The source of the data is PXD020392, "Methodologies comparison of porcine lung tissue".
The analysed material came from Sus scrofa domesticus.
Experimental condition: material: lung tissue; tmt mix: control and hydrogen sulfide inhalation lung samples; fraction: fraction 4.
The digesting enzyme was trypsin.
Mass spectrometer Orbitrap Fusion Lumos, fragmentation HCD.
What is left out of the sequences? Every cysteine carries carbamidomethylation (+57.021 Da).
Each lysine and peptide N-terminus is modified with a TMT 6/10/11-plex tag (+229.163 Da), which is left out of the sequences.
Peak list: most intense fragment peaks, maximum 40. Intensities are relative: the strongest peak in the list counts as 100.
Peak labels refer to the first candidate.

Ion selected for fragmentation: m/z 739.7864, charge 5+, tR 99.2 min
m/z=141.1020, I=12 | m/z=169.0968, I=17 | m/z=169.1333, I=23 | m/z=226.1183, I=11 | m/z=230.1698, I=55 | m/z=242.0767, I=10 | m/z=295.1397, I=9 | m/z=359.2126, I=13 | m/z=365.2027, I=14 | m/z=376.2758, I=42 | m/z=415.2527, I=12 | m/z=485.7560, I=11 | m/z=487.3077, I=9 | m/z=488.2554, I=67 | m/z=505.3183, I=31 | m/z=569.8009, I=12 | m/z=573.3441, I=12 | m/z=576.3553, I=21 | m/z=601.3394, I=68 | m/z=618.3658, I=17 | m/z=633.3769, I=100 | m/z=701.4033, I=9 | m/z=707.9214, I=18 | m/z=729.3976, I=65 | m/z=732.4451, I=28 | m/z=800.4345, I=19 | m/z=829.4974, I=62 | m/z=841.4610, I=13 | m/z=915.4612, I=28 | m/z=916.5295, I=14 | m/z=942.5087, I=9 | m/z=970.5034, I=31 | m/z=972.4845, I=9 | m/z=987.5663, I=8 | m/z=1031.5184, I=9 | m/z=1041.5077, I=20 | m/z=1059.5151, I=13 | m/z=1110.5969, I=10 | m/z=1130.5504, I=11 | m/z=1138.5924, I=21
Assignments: 633.3769 -> y4 | 601.3394 -> b3 | 488.2554 -> b2 | 729.3976 -> b4 | 829.4974 -> y6 | 230.1698 -> intact tag | 376.2758 -> y1 | 505.3183 -> y2 | 732.4451 -> y5 | 915.4612 -> b6 | 576.3553 -> y3 | 1041.5077 -> b8-H2O | 800.4345 -> b5 | 169.0968 -> AP internal | 916.5295 -> y7 | 1059.5151 -> b8 | 359.2126 -> b1 | 841.4610 -> PAADKE internal | 415.2527 -> y6^2 | 573.3441 -> a3 | 141.1020 -> AP-CO internal | 1130.5504 -> b9 | 226.1183 -> PAG internal | 487.3077 -> y2-H2O | 701.4033 -> a4 | 972.4845 -> b7 | 1031.5184 -> a8 | 987.5663 -> y8
Best hit: EELQAN[Deamidated]GSAPAADKEEPAPAGSGAASPVGAEK - 99%
PTMs: deamidation on N6 | Elemental formula: C149[13C]12H259N38[15N]3O57 | Theoretical neutral mass: 3693.8942 Da | Precursor mass error: +0.4 ppm | Explained intensity: 81% | Bond coverage: 17 of 31 | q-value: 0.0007 | Species: Sus scrofa | Neutral mass: 3693.896 Da | Residues whose order the peaks leave open: P10-A24